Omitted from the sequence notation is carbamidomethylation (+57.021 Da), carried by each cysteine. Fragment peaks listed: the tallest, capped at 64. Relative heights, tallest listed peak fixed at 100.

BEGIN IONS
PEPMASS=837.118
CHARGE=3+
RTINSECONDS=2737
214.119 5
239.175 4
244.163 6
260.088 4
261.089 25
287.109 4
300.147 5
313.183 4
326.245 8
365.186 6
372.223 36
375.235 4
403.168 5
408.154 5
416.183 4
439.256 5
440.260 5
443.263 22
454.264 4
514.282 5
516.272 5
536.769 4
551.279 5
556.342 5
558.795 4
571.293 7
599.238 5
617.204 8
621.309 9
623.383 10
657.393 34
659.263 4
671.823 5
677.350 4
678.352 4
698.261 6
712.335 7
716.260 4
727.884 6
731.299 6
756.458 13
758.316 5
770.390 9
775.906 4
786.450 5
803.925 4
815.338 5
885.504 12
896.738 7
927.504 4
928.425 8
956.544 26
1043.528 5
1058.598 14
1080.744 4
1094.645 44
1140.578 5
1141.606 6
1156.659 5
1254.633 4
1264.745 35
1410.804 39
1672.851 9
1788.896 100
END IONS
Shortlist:
- IVLVDDDAEAVNVVTAEVTLAPGAK, 99%
Modifications: none | Chemical formula: C110H185N27O39 | Calculated mass: 2508.3323 Da | Share of listed intensity explained: 26% | Cleavages seen: 12 of 24 | From protein: FeS assembly protein SufD (sufD, A0A0H3C7S9) | Residues: 136-160 | Stretches of unproven order: I1-L3, V4-D7, A8-V11, V14-T15, P22-K25
Marked peaks: 372.223 is y4 | 443.263 is y5 | 556.342 is y6 | 657.393 is y7 | 756.458 is y8 | 885.504 is y9 | 956.544 is y10 | 1156.659 is y12 | 326.245 is b3 | 770.390 is b7 | 1140.578 is b11 | 1254.633 is b12

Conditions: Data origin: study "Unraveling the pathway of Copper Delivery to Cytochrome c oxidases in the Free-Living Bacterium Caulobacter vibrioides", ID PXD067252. This one is from Caulobacter vibrioides NA1000. Sample conditions: strain: NA1000; material: whole cells. The digest was prepared with trypsin. Instrument of acquisition: timsTOF Pro.